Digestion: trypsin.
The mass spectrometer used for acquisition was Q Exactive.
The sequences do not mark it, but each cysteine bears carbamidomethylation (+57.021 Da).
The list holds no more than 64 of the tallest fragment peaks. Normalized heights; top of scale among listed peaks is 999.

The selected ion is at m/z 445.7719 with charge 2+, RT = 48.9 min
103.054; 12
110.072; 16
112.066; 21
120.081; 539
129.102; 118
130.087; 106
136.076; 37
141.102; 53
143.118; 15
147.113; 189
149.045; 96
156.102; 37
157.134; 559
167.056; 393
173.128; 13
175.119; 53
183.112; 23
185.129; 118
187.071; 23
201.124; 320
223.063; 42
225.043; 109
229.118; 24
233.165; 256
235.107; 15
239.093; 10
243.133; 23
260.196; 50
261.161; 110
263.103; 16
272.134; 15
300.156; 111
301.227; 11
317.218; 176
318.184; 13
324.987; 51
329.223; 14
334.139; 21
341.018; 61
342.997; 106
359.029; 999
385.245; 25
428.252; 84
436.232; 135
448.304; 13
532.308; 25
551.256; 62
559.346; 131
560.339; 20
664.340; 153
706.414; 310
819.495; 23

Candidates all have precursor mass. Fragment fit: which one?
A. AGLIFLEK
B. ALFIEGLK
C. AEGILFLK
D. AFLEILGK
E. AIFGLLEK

B. Count the b and y ions that match: 2 for A, 7 for B, 4 for C, 4 for D and 5 for E.

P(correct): 0.99
Ions assigned: 147.11 -> y1 | 260.20 -> y2 | 317.22 -> y3 | 559.35 -> y5 | 706.41 -> y6 | 819.50 -> y7 | 185.13 -> b2 | 129.10 -> y1-H2O | 130.09 -> y1-NH3 | 428.25 -> y4-H2O | 157.13 -> a2 | 300.16 -> int IEG | 120.08 -> imm(F)